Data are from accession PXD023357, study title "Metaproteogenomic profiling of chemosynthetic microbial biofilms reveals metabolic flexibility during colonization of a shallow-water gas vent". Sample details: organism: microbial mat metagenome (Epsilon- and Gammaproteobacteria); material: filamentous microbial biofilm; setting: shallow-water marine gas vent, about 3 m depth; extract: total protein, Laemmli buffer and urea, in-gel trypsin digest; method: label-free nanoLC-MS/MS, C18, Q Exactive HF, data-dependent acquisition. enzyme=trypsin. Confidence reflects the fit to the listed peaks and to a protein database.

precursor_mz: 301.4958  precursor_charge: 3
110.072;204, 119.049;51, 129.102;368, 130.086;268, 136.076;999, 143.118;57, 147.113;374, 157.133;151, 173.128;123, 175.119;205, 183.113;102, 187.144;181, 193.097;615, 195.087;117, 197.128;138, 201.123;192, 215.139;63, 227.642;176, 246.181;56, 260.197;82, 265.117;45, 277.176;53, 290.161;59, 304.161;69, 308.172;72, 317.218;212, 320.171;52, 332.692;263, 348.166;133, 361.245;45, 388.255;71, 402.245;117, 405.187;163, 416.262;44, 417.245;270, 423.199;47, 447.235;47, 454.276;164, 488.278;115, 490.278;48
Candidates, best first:
1) GYEVHGIK, 70%
2) GYEVHGLK, 30%
Observed mass: 901.466 Da
Ion assignments, taking the likeliest candidate:
Imm-Y: 136.076
a2: 193.097
y1: 147.113
y1-H2O: 129.102
y1-NH3: 130.086
y6-H2O^2: 332.692
y3: 317.218
Imm-H: 110.072
y4^2: 227.642
y4: 454.276
HG internal: 195.087
y2: 260.197
HGI internal: 308.172
y5^2: 277.176
EVHG internal: 423.199